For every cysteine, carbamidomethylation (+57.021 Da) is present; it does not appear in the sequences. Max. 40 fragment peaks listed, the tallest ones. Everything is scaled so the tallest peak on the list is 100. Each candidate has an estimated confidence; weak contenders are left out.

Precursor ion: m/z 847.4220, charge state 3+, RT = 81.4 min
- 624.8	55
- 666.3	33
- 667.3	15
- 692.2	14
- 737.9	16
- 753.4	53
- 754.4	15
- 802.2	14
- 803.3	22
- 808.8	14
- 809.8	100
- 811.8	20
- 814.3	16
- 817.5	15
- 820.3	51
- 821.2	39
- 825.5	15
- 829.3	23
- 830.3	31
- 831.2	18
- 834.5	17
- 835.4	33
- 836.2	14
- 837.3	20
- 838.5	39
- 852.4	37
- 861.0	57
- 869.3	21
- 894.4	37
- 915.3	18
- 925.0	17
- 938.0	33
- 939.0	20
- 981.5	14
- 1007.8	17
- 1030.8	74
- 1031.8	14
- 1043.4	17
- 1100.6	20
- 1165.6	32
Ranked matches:
1. LASYWAQPQDALSQEVSPEVWK(+8), 0.90
Molecular formula: C110[13C]6H170N26[15N]2O36 | Theoretical neutral mass: 2539.2475 Da | Precursor neutral mass: 2539.244 Da
Fragment matches: 666.3 = y5 | 667.3 = y5 iso1 | 692.2 = b6 | 753.4 = y6 | 754.4 = y6 iso1 | 803.3 = b7-NH3 or y14-H2O 2+ | 820.3 = b7 | 852.4 = y7 | 861.0 = y15 2+ | 894.4 = b16 2+ | 925.0 = y16 2+ | 938.0 = b17 2+ | 981.5 = y8 | 1100.6 = b20 2+

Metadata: The sample is from Homo sapiens. Recorded for this sample: strain: HEK293; material: cells; genotype: stable BZW2 expression; extract: anti-FLAG immunoprecipitation. For digestion, trypsin was used. Instrument: Orbitrap Fusion, CID. Fragment m/z values are accurate only to about 0.5.